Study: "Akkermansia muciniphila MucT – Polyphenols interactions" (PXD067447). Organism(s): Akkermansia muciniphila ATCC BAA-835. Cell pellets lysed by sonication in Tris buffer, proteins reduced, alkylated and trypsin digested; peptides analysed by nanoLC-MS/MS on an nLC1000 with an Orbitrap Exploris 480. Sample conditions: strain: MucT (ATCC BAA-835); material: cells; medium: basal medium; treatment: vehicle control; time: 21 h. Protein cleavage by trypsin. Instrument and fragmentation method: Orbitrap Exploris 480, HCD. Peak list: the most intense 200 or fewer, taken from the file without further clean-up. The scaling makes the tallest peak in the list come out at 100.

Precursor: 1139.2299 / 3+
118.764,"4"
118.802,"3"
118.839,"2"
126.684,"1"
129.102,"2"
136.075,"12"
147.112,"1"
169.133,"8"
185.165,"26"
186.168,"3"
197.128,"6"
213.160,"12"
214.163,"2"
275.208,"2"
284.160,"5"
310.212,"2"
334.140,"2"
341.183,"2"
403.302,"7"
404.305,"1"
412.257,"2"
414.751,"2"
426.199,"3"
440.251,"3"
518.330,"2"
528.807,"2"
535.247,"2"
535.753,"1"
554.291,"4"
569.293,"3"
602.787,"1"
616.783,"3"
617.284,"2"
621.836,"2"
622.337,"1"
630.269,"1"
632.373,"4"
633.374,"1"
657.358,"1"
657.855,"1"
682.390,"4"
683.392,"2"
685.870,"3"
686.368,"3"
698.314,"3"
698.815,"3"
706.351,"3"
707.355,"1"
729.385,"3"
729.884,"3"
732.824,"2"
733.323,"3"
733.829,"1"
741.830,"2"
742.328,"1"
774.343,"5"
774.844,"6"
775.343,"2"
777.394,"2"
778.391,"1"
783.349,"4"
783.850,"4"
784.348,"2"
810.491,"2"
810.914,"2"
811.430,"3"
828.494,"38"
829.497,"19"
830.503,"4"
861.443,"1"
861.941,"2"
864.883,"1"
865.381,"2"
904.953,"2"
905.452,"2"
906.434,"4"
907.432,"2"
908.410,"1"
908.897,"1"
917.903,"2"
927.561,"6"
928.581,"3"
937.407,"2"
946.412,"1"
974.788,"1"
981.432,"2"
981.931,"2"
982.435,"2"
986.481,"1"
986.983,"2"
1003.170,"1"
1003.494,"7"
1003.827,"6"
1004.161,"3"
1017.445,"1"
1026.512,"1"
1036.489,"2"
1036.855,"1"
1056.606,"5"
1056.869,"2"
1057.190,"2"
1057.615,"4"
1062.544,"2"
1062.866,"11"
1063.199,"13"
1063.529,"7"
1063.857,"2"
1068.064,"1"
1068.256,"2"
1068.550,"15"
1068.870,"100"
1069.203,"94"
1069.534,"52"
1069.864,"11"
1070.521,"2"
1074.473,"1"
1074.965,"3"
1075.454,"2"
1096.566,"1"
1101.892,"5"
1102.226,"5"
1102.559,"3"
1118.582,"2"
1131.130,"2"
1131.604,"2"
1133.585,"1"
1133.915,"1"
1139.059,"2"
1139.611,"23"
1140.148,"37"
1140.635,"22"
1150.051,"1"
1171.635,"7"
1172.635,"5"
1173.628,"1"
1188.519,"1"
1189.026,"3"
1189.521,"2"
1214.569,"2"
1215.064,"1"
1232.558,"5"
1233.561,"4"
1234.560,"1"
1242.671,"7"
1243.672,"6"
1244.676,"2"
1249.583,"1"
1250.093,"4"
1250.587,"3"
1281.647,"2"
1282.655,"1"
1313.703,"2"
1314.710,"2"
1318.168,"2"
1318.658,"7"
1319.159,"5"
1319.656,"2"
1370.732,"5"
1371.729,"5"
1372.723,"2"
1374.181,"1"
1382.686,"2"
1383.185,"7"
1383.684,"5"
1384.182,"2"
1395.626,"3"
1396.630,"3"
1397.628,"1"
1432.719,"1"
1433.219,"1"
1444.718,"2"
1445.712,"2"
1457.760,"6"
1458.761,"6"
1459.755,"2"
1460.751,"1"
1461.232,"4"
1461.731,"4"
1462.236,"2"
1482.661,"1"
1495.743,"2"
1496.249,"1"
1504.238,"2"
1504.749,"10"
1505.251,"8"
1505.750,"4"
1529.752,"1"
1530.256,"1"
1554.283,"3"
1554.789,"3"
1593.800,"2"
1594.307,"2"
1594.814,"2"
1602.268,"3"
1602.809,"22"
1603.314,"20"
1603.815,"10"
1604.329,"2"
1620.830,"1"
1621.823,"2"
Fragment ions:
y1: 147.112
y2: 275.208
y3: 403.302
y4: 518.330
y5: 632.373
y7: 828.494
y7^2: 414.751
y8: 927.561
y9: 1056.606
y9^2: 528.807
y10: 1171.635
y11: 1242.671
y11^2: 621.836
y12: 1313.703
y12^2: 657.358
y13: 1370.732
y13^2: 685.870
y14: 1457.760
y14^2: 729.385
y15: 1620.830
y15^2: 810.914
y16^2: 861.443
y17^2: 904.953
y18^2: 986.481
y22^2: 1249.583
y29^2: 1602.268
b2: 213.160
b3: 310.212
b11: 1118.582
b12: 1281.647
b13: 1444.718
y1-H2O: 129.102
y7-H2O: 810.491
y15-H2O: 1602.809
a2: 185.165
internal PVS: 284.160
internal PVSG: 341.183
internal PVND: 426.199
internal PVSGV: 440.251
internal PVNDK: 554.291
internal PVSGVE: 569.293
internal PVNDKK: 682.390
immonium Y: 136.075
a2 isotope: 186.168
b2 isotope: 214.163
y3 isotope: 404.305
y11^2 isotope: 622.337
y5 isotope: 633.374
y12^2 isotope: 657.855
internal PVNDKK isotope: 683.392
y13^2 isotope: 686.368
y14^2 isotope: 729.884
y7 isotope: 829.497
y7 2nd isotope: 830.503
y16^2 isotope: 861.941
y17^2 isotope: 905.452
y18^2 isotope: 986.983
y9 isotope: 1057.615
y10 isotope: 1172.635
y10 2nd isotope: 1173.628
y11 isotope: 1243.672
y11 2nd isotope: 1244.676
b12 isotope: 1282.655
y12 isotope: 1314.710
y13 isotope: 1371.729
y13 2nd isotope: 1372.723
b13 isotope: 1445.712
y14 isotope: 1458.761
y14 2nd isotope: 1459.755
y14 3rd isotope: 1460.751
y15-H2O isotope: 1603.815
y15 isotope: 1621.823
Best match: IVPVSGVEHAEYYYSTYSGAADEVPVNDKKK
Chance of being right: 99%
Calculated mass: 3414.6620 Da; Precursor error: +1.7 ppm; Explained intensity: 31%; Bonds covered: 22 of 30; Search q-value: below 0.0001; From protein: Carbamoyl phosphate synthase large chain (carB, B2UPH5); Protein positions: 524-554